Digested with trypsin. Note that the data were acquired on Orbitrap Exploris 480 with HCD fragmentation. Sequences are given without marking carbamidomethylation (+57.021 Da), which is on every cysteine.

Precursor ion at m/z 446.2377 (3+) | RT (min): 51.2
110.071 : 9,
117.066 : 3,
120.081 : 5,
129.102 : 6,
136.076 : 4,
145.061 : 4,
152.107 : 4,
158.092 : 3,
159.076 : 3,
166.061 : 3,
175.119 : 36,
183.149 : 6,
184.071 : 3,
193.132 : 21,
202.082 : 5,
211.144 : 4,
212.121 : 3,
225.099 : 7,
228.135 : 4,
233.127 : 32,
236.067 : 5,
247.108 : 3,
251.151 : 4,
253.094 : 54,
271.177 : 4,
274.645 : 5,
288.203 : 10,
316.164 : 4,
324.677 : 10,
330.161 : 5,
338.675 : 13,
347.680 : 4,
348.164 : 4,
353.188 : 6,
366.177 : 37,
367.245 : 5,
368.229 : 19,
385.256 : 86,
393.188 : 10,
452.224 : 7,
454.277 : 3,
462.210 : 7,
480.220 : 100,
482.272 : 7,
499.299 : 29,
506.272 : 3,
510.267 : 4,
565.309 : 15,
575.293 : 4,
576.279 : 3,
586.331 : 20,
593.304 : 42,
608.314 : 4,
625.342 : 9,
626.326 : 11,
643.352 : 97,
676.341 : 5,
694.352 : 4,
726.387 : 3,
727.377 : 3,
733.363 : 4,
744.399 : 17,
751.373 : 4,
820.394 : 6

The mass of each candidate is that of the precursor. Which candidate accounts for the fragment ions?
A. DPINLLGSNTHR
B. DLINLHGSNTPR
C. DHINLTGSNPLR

C, that is, DHINLTGSNPLR. Matches (b and y ions) = 2 for A, 2 for B and 15 for C.

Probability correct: 99%
Explained peaks: y1 175.119 | y2 288.203 | y3 385.256 | y3^2 193.132 | y4 499.299 | y5 586.331 | y6 643.352 | y7 744.399 | b2 253.094 | b3 366.177 | b4 480.220 | b5 593.304 | b6 694.352 | b6^2 347.680 | b7 751.373 | y1-NH3 158.092 | y2-NH3 271.177 | y3-H2O 367.245 | y3-NH3 368.229 | y4-NH3 482.272 | y6-H2O 625.342 | y6-NH3 626.326 | y7-H2O 726.387 | y7-NH3 727.377 | b3-H2O 348.164 | b4-H2O 462.210 | b5-H2O 575.293 | b5-NH3 576.279 | b6-H2O 676.341 | b6-H2O^2 338.675 | b7-H2O 733.363 | b8-H2O 820.394 | a2 225.099 | a4 452.224 | a5 565.309 | int(GS-CO) 117.066 | int(GS) 145.061 | int(TG) 159.076 | int(PL-CO) 183.149 | int(SN-H2O) 184.071 | int(SN) 202.082 | int(PL) 211.144 | int(IN) 228.135 | int(HI) 251.151 | imm H 110.071